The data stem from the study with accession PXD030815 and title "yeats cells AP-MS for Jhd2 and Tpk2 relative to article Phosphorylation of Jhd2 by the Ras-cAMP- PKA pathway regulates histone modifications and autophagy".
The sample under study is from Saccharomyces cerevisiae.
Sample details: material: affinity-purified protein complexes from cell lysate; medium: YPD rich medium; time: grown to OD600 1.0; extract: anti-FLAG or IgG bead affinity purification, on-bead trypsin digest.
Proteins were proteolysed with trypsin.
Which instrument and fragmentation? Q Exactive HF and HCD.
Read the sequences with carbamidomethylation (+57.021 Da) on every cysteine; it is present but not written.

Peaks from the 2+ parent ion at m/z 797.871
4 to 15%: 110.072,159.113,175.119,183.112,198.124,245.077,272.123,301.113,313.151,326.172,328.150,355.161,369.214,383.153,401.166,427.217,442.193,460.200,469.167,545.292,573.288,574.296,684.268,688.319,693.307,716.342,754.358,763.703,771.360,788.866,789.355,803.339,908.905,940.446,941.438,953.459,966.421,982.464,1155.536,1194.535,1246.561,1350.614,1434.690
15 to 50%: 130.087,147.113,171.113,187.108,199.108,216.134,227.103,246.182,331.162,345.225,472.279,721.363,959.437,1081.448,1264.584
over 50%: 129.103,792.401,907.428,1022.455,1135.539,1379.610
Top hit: SKDELDDAFNDVAR [confident, 99%]
Molecular formula: C66H103N19O27; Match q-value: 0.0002; Species: Saccharomyces cerevisiae; Residues whose order the peaks leave open: N10-D11, V12-A13
Peaks accounted for:
171.113  internal VA
175.119  y(1)
198.124  b(2)-H2O
199.108  b(2)-NH3
216.134  b(2)
245.077  internal DE
313.151  b(3)-H2O
331.162  b(3)
345.225  y(3)
442.193  b(4)-H2O
460.200  b(4)
545.292  a(5)
573.288  b(5)
574.296  y(5)
688.319  b(6)
721.363  y(6)
754.358  y(13)^2
788.866  parent-H2O^2
789.355  parent-NH3^2
792.401  y(7)
803.339  b(7)
907.428  y(8)
1022.455  y(9)
1135.539  y(10)
1246.561  y(11)-H2O
1264.584  y(11)
1379.610  y(12)